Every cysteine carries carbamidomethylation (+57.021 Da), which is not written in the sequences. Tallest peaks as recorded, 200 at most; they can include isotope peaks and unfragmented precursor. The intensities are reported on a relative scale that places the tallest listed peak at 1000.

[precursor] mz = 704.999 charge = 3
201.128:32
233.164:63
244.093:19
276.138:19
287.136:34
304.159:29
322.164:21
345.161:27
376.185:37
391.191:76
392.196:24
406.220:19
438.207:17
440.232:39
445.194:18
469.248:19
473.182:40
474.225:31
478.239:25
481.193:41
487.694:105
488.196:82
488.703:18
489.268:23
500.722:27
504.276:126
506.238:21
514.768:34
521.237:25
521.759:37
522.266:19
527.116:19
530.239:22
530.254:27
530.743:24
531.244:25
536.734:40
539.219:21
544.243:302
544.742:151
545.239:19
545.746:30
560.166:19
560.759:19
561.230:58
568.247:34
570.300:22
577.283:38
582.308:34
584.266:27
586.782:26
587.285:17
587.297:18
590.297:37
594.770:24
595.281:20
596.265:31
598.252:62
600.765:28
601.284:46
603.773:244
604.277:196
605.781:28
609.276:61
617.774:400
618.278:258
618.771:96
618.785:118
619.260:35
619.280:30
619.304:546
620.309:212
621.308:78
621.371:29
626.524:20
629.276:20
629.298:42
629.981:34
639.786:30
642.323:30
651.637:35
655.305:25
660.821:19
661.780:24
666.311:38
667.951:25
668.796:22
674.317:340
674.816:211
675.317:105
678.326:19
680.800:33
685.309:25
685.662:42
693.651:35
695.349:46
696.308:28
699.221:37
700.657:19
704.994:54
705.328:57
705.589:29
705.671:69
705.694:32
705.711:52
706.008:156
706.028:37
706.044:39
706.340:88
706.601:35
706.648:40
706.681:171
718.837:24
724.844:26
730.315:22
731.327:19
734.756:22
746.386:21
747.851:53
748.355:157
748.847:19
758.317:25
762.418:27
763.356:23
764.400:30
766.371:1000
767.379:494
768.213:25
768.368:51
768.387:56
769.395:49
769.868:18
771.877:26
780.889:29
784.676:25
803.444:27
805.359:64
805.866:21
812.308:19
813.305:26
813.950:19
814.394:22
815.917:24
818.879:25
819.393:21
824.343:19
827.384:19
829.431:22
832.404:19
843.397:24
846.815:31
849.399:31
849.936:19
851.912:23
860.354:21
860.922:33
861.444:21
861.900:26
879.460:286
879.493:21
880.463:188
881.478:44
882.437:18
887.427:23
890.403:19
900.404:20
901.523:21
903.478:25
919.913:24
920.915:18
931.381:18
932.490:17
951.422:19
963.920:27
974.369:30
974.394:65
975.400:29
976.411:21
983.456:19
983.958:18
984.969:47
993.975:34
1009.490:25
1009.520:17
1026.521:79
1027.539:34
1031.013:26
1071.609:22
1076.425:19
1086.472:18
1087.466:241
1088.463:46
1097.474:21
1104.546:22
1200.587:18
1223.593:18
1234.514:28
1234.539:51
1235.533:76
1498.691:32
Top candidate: FKSDHDEDLFLFN[+0.9840]LSER
Probability: 0.99
Chemical formula: C95H137N23O32; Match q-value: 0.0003; Protein: Uncharacterized protein (EDS130_LOCUS129, A0A815JRW9); Residues: 8-24; Precursor neutral mass: 2111.975 Da; Stretches of unproven order: K2-S3, E7-D8, E16-R17
Assigned peaks: 304.159 is y2, 391.191 is y3, 504.276 is y4, 619.304 is y5, 766.371 is y6, 879.460 is y7, 440.232 is y7(2+), 1026.521 is y8, 570.300 is y9(2+), 1498.691 is y12, 584.266 is y14(3+), 983.456 is y16(2+), 478.239 is b4, 730.315 is b6, 974.394 is b8, 487.694 is b8(2+), 1087.466 is b9, 544.243 is b9(2+), 1234.539 is b10, 617.774 is b10(2+), 674.317 is b11(2+), 747.851 is b12(2+), 805.359 is b13(2+), 861.900 is b14(2+), 287.136 is y2-NH3, 601.284 is y5-H2O, 748.355 is y6-H2O, 861.444 is y7-H2O, 1009.490 is y8-NH3, 598.252 is b5-NH3, 376.185 is int. DLF, 445.194 is int. N[+0.9840]LSE, 489.268 is int. DLFL, 392.196 is y3+i, 488.196 is b8(2+)+i, 544.742 is b9(2+)+i, 545.239 is b9(2+)+2i, 618.278 is b10(2+)+i, 620.309 is y5+i, 621.308 is y5+2i, 674.816 is b11(2+)+i, 675.317 is b11(2+)+2i, 767.379 is y6+i, 768.387 is y6+2i, 769.395 is y6+3i, 805.866 is b13(2+)+i, 880.463 is y7+i, 975.400 is b8+i, 976.411 is b8+2i, 983.958 is y16(2+)+i, 1088.463 is b9+i, 1235.533 is b10+i

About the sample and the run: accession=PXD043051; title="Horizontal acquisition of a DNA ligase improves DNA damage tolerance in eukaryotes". This sample is of Adineta vaga origin. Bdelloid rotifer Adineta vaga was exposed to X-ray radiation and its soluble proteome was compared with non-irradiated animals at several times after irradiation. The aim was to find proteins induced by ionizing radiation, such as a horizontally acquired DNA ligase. Conditions of this sample: material: whole animal soluble protein extract. The protein sample was treated with trypsin for digestion. The measurements were made on timsTOF Pro.